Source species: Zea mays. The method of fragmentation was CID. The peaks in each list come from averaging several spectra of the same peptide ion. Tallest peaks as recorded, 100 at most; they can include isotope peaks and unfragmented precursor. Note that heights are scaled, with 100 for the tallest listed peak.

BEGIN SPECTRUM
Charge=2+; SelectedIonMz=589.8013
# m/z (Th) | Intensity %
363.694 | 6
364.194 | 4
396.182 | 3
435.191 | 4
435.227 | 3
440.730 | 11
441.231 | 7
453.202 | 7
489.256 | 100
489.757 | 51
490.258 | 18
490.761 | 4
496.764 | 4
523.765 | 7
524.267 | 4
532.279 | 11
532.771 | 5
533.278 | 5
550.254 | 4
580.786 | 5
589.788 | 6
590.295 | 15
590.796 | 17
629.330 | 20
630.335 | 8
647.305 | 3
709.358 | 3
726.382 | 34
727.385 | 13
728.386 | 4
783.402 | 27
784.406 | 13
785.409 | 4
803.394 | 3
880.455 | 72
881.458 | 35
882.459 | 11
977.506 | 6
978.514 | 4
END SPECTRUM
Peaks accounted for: 363.694 (y6^2+); 364.194 (y6^2+ isotope); 396.182 (b5); 435.191 (b6-18); 435.227 (y3); 440.730 (y8^2+); 441.231 (y8^2+ isotope); 453.202 (b6); 489.256 (y9^2+); 489.757 (y9^2+ isotope); 490.258 (y9^2+ 2nd isotope); 490.761 (y9^2+ 3rd isotope); 523.765 (y10-18^2+); 524.267 (y10-18^2+ isotope); 532.279 (y4); 532.771 (y10^2+); 533.278 (y10^2+ isotope); 550.254 (b7); 580.786 (precursor-18^2+); 589.788 (precursor^2+); 629.330 (y5); 630.335 (y5 isotope); 647.305 (b8); 709.358 (y6-17); 726.382 (y6); 727.385 (y6 isotope); 728.386 (y6 2nd isotope); 783.402 (y7); 784.406 (y7 isotope); 785.409 (y7 2nd isotope); 880.455 (y8); 881.458 (y8 isotope); 882.459 (y8 2nd isotope); 977.506 (y9); 978.514 (y9 isotope)
Leading candidate: GGSPPGPPPPYR
Estimated confidence: 99%
Matched intensity: 93%
Bonds covered: 8 of 11
Residues the ladder does not order: P10-R12